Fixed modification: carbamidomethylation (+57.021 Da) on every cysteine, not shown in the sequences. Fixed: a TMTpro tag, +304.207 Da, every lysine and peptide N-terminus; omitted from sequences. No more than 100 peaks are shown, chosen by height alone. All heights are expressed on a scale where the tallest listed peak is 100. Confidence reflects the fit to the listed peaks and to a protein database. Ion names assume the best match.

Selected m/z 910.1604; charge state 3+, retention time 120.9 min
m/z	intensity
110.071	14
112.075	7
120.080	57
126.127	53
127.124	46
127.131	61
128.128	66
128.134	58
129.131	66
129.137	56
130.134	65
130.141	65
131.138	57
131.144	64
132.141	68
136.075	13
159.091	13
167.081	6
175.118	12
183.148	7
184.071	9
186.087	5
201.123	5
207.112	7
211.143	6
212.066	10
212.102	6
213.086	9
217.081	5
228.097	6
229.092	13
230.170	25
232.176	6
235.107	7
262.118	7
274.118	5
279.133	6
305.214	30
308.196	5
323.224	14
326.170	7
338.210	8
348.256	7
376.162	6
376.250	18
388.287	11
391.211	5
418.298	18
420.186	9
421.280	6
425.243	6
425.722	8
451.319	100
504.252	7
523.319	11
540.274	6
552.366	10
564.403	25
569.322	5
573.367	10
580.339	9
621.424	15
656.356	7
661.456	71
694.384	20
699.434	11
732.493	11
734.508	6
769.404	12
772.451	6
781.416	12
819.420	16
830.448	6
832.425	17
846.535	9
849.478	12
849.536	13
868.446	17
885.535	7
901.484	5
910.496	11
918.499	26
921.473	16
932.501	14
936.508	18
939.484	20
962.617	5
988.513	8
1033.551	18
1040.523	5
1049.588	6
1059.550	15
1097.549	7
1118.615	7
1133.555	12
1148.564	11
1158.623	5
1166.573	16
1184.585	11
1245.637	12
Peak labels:
451.32: y1
564.40: y2
661.46: y3
732.49: y4
846.54: y5
376.25: b1
523.32: b2
580.34: b3
694.38: b4
781.42: b5
868.45: b6
939.48: b7
1040.52: b8
1097.55: b9
1184.59: b10
921.47: b7-H2O
1166.57: b10-H2O
348.26: a1
420.19: int SFNA
120.08: imm. F
305.21: whole tag
126.13: reporter
127.12: reporter
127.13: reporter
128.13: reporter
128.13: reporter
129.13: reporter
129.14: reporter
130.13: reporter
130.14: reporter
131.14: reporter
131.14: reporter
132.14: reporter
Proposed peptide: AFGNSSATGSLFGFSFNAPLK (near certain, 99%)
Share of listed intensity explained: 65%; Cleavages seen: 15 of 20; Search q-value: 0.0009; Organism: Mus musculus; Neutral mass: 2727.459 Da; Termini: one end was not made by the enzyme; Residues whose order the peaks leave open: L11-F16

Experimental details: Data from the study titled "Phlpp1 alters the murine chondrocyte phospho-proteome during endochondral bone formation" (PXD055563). The material is from Mus musculus. Conditions of this sample: material: chondrocytes; extract: total protein (unenriched); fraction: 01. The proteins had been digested by trypsin. MS used: Orbitrap Fusion Lumos.